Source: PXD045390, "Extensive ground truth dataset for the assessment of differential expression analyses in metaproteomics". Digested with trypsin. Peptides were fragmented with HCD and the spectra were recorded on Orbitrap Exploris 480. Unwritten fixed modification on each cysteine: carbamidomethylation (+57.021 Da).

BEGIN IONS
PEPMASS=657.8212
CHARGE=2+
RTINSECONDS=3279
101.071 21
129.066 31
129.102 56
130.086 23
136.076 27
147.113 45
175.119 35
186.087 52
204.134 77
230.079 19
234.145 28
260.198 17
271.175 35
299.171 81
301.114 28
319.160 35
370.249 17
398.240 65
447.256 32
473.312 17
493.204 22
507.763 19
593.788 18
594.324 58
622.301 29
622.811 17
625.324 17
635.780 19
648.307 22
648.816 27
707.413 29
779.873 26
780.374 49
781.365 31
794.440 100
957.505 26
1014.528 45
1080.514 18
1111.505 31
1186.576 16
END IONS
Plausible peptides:
1. AGGDGYSIFKDGK [99%]
Modified residues: none; Theoretical neutral mass: 1313.6252 Da; Error: +2.0 ppm; Share of listed intensity explained: 62%; Bond coverage: 12 of 12; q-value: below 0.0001; Residues whose order the peaks leave open: none
What each peak is:
147.113 → y1
204.134 → y2
319.160 → y3
447.256 → y4
594.324 → y5
707.413 → y6
794.440 → y7
957.505 → y8
1014.528 → y9
507.763 → y9++
1186.576 → y11
593.788 → y11++
622.301 → y12++
129.066 → b2
186.087 → b3
301.114 → b4
1111.505 → b11
129.102 → y1-H2O
130.086 → y1-NH3
101.071 → a2
648.816 → precursor-H2O++
230.079 → int. GGD
136.076 → immonium Y